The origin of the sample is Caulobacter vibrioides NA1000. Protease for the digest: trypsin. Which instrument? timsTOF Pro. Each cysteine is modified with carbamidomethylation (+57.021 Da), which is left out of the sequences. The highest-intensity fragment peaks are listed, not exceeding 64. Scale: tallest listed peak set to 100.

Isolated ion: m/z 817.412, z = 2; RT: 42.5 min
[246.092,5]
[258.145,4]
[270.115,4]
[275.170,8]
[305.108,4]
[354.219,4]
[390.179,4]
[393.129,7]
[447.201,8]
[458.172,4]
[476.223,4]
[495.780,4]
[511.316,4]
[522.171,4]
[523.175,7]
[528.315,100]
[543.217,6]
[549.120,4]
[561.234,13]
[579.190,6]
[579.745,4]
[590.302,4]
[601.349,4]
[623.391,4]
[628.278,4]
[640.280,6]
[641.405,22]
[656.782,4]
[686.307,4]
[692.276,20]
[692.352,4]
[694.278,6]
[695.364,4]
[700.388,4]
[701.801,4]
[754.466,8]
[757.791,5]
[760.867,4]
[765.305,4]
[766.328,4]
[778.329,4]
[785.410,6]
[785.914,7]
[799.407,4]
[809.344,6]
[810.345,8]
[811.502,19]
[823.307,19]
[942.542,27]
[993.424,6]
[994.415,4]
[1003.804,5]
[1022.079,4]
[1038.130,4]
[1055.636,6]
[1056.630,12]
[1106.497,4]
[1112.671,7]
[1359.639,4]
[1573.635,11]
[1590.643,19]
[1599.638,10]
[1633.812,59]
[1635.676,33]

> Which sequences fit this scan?
MGGM(+15.99)EGIMGLLPGVQK (90%); M(+15.99)GGMEGIMGLLPGVQK (10%)
The site of the modification is ambiguous.

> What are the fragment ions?
- y2, 275.170
- y5, 528.315
- y6, 641.405
- y8, 811.502
- y9, 942.542
- y10, 1055.636
- y11, 1112.671
- b3, 246.092
- b4, 393.129
- b5, 522.171
- b6, 579.190
- b7, 692.276
- b8, 823.307
- b10, 993.424
- b11, 1106.497
- b14, 1359.639
- y2-NH3, 258.145
- b5-CH4SO, 458.172
- b7-CH4SO, 628.278
- prec-CH4SO^2, 785.410
- prec, 1633.812
- prec-CH4SO^2 isotope, 785.914

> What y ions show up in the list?
y2, y5, y6, y8, y9, y10 and y11.

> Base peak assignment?
Peak m/z 528.315 -> y5: the last 5 residues (PGVQK), charge 1+.

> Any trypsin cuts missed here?
Count: 0.

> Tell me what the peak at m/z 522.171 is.
The ion at m/z 522.171 is b5, corresponding to the first 5 residues (MGGME), charge 1+.